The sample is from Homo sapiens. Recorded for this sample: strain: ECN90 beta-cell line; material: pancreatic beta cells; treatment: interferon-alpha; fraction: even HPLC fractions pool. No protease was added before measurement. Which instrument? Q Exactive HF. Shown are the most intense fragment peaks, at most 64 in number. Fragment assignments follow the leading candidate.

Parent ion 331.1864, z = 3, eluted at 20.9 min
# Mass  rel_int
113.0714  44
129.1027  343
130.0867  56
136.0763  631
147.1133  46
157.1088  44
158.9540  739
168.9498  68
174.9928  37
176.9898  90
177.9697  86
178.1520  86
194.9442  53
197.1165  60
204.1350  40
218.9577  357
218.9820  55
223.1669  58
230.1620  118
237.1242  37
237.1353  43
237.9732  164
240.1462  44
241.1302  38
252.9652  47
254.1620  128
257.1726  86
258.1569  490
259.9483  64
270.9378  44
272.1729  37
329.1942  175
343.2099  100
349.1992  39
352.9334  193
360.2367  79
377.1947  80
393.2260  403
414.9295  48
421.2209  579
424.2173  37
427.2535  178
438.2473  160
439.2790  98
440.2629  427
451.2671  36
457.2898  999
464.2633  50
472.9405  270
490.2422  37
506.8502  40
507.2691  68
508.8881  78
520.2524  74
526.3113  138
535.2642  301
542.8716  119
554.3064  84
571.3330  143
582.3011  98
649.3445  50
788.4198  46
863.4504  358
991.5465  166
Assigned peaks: 147.1133 (y1), 204.1350 (y2), 360.2367 (y3), 457.2898 (y4), 571.3330 (y5), 258.1569 (b2), 421.2209 (b3), 535.2642 (b4), 788.4198 (b6), 129.1027 (y1-18), 130.0867 (y1-17), 343.2099 (y3-17), 439.2790 (y4-18), 440.2629 (y4-17), 554.3064 (y5-17), 240.1462 (b2-18), 241.1302 (b2-17), 230.1620 (a2), 393.2260 (a3), 507.2691 (a4), 991.5465 (prec), 254.1620 (int(PR)), 136.0763 (Y immonium)
Candidate: RTYNPRGK
Reliability: firm, 99%
Calculated mass: 990.5359 Da; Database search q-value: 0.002